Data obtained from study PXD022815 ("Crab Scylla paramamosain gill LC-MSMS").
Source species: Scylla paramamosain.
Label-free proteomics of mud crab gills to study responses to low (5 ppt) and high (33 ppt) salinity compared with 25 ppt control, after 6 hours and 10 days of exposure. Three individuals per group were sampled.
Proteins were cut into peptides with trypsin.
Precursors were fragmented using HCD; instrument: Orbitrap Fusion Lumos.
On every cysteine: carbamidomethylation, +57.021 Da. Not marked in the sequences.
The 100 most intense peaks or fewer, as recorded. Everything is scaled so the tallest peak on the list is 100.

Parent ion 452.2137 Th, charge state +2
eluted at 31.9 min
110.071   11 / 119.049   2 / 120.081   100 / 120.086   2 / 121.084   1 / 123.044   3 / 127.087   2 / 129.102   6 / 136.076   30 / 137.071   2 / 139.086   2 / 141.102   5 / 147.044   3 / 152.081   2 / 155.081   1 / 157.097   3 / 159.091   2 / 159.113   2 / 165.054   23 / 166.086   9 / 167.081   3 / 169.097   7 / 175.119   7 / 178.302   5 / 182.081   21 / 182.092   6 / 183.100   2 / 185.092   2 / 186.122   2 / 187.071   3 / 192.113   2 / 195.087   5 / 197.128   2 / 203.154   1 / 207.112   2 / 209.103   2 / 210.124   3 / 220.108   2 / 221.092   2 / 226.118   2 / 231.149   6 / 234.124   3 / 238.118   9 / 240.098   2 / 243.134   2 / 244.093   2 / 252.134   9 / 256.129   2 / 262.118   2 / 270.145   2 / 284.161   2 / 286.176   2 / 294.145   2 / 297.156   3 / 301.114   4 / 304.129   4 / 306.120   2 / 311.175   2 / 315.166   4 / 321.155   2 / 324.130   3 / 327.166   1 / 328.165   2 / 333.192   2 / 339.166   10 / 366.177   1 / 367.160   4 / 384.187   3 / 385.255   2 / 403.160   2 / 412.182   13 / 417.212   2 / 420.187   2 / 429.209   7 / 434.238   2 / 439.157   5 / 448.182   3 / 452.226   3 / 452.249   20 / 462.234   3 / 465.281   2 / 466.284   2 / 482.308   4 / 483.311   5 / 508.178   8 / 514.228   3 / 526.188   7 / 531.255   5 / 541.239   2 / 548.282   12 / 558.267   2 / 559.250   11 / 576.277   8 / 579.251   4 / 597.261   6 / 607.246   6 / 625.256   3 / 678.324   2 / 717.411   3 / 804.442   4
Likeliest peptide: HGEDSVIF (confidence 75%)
Precursor neutral mass: 902.413 Da
Fragment annotation: 120.081: F immonium | 110.071: H immonium | 166.086: y1+ | 508.178: b5-H2O+ | 526.188: b5+ | 597.261: a6+ | 607.246: b6-H2O+ | 439.157: b4+ | 195.087: b2+ | 304.129: b6-H2O++ | 625.256: b6+ | 324.130: b3+ | 306.120: b3-H2O+ | 121.084: F immonium iso1